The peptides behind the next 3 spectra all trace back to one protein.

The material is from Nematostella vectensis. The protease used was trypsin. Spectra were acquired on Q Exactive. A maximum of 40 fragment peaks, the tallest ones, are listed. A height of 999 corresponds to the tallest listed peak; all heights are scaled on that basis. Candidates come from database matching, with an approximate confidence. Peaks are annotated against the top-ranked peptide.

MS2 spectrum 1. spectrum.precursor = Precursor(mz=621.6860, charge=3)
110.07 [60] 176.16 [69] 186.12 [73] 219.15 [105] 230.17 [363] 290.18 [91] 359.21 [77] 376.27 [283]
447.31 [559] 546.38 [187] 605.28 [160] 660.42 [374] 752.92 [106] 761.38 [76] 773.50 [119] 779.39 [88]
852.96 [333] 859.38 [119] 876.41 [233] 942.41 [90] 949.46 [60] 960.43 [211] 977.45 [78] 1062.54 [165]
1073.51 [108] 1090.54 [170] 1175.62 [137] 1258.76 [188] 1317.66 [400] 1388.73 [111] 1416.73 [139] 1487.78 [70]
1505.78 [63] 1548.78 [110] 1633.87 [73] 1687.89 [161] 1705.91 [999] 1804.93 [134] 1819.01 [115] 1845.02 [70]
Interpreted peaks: y1+ at 376.27 | y2+ at 447.31 | y3+ at 546.38 | y4+ at 660.42 | y5+ at 773.50 | y9+ at 1258.76 | y11++ at 752.92 | b1+ at 359.21 | b3+ at 605.28 | b4+ at 761.38 | b5+ at 876.41 | b6+ at 977.45 | b7+ at 1090.54 | b9+ at 1317.66 | b10+ at 1416.73 | b5-NH3+ at 859.38 | b6-NH3+ at 960.43 | b7-NH3+ at 1073.51 | a6+ at 949.46 | a7+ at 1062.54 | a10+ at 1388.73 | cleaved tag at 230.17
Likeliest peptide: [TMT6plex]-EMDRDTLINVAK[TMT6plex], 99%

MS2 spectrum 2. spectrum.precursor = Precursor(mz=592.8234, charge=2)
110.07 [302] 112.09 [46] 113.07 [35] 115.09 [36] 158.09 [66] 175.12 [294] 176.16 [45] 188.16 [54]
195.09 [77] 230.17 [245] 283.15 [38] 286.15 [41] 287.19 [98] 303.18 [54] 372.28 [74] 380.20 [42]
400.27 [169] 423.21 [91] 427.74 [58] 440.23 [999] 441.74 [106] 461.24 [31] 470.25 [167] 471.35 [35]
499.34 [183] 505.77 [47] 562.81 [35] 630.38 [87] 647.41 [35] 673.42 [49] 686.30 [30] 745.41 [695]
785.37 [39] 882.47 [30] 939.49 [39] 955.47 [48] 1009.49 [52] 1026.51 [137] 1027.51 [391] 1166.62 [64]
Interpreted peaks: y1+ at 175.12 | y3+ at 303.18 | y4+ at 440.23 | y6+ at 686.30 | y7+ at 785.37 | b1+ at 287.19 | b2+ at 400.27 | b3+ at 499.34 | b4+ at 630.38 | b5+ at 745.41 | b6+ at 882.47 | b6++ at 441.74 | b7+ at 939.49 | b7++ at 470.25 | b8++ at 505.77 | y1-NH3+ at 158.09 | y3-NH3+ at 286.15 | y4-NH3+ at 423.21 | b7-H2O++ at 461.24 | a2+ at 372.28 | a3+ at 471.35 | HG internal at 195.09 | imm(H) at 110.07 | imm(R-NH3) at 112.09 | cleaved tag at 230.17
Likeliest peptide: [TMT6plex]-GLVMDHGAR, 99%

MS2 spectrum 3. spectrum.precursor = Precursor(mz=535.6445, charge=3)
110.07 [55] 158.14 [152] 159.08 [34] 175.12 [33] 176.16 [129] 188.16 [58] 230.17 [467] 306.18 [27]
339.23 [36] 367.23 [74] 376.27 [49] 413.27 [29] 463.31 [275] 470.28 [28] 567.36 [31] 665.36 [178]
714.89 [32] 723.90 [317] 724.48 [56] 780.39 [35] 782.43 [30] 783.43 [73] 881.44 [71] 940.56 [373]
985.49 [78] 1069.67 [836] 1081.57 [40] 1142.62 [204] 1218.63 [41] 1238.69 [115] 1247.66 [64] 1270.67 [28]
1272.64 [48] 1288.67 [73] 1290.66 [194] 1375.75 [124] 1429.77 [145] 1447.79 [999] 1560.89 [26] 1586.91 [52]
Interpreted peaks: y1+ at 376.27 | y2+ at 463.31 | y4+ at 665.36 | y5+ at 780.39 | y6+ at 881.44 | y7+ at 1238.69 | b1+ at 367.23 | b2+ at 724.48 | b3++ at 413.27 | b4+ at 940.56 | b6+ at 1142.62 | a1+ at 339.23 | imm(H) at 110.07 | cleaved tag at 230.17
Likeliest peptide: [TMT6plex]-HK[TMT6plex]TDSDSK[TMT6plex], 99%

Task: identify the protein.
Uncharacterized protein (NEMVEDRAFT_v1g160314, A7RLY5).

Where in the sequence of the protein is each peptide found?
EMDRDTLINVAK (142-153), HKTDSDSK (198-205), GLVMDHGAR (209-217).

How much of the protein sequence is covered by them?
29 of 534 residues; coverage 5%.